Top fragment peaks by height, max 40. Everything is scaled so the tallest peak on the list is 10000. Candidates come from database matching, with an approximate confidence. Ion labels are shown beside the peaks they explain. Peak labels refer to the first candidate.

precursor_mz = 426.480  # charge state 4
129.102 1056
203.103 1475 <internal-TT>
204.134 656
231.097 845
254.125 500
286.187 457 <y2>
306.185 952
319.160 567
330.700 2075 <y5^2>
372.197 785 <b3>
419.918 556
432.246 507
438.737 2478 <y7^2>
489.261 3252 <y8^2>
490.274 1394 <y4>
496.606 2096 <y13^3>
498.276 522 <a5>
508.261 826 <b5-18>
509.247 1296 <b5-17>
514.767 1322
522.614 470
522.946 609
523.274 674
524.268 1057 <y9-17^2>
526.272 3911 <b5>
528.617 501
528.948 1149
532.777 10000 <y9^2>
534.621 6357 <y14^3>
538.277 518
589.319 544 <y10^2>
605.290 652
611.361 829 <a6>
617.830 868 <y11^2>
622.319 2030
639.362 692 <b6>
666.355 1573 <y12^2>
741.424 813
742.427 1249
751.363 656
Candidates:
1. TNRPGISTTDR[Methyl]GFPR[Methyl], probability 0.90
Modifications: methylation on R11 and methylation on R15; Molecular formula: C72H119N25O23; Calculated monoisotopic mass: 1701.8911 Da; Bonds covered: 11 of 14; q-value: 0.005; Precursor neutral mass: 1701.891 Da; Order taken from the database: T9-D10, G12-F13, P14-R15

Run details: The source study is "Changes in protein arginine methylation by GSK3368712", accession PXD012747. The sample was prepared from Homo sapiens. The study asks how inhibiting Type I protein arginine methyltransferases with GSK3368712 changes arginine methylation in cancer cell lines. Cells were treated with DMSO, GSK3368712, the PRMT5 inhibitor GSK3203591 or both for 4 days. Methylated peptides were enriched with antibodies against monomethyl, asymmetric dimethyl and symmetric dimethyl arginine. The protease used was trypsin. The fragmentation method was HCD.